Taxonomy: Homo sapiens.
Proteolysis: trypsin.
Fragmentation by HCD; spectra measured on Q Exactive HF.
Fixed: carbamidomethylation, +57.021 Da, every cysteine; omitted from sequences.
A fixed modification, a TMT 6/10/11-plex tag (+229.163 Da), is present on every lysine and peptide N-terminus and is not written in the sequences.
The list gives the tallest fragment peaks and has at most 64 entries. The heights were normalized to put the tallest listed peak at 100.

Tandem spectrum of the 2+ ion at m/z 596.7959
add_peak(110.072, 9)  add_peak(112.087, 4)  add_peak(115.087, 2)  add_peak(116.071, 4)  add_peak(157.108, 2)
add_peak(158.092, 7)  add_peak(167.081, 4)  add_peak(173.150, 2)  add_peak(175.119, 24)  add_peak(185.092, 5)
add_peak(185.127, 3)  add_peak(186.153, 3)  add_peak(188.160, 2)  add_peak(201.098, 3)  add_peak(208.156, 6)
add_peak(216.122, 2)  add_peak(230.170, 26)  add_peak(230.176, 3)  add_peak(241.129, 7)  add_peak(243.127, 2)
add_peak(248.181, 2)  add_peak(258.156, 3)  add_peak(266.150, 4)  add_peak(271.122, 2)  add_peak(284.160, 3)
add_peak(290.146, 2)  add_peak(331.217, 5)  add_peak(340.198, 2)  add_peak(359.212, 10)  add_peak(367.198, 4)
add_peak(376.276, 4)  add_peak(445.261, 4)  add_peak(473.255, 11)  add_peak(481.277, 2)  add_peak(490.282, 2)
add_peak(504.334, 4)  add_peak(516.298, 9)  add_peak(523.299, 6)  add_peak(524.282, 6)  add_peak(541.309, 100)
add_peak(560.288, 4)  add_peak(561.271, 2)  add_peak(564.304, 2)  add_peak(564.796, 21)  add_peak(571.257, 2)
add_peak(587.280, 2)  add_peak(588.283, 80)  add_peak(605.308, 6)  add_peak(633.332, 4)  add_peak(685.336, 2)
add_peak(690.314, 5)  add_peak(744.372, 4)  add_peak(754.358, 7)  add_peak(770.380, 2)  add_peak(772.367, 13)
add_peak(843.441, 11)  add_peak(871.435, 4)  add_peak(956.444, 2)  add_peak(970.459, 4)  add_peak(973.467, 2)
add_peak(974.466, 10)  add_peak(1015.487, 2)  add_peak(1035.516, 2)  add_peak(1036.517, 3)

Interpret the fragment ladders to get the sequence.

The precursor ion (m/z 596.7959, charge 2+) has a neutral mass of 1191.577 Da.

b ions read from the N-terminal end; the starting point is a proton (1.007):
b1 359.212: +358.205 = E with the terminal +229.16
b2 473.255: +114.043 = N
b3 588.283: +115.028 = D
b4 685.336: +97.053 = P
b5 772.367: +87.031 = S
b6 871.435: +99.068 = V
Remainder from the last b ion to MH+ minus water: 303.14 = a gap (could be M(+15.99) + R, in either order)

Together the steps give ENDPSV<303.14>, with each open stretch written as its mass.

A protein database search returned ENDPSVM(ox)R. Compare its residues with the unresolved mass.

303.14: M(ox)R, 303.137 by calculation
Calculated mass 1191.576 Da; observed 1191.577 Da.

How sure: 99%
What each peak is:
112.09 immonium R-NH3
157.11 y1-H2O
158.09 y1-NH3
175.12 y1
230.17 tag ion
258.16 y2-CH4SO
266.15 internal PSV-H2O
284.16 internal PSV
331.22 a1
359.21 b1
445.26 a2
473.26 b2
541.31 y5-CH4SO
560.29 a3
564.80 precursor-CH4SO²⁺
571.26 b3-NH3
588.28 b3
605.31 y5
685.34 b4
744.37 a5
754.36 b5-H2O
770.38 y7-CH4SO
772.37 b5
843.44 a6
871.44 b6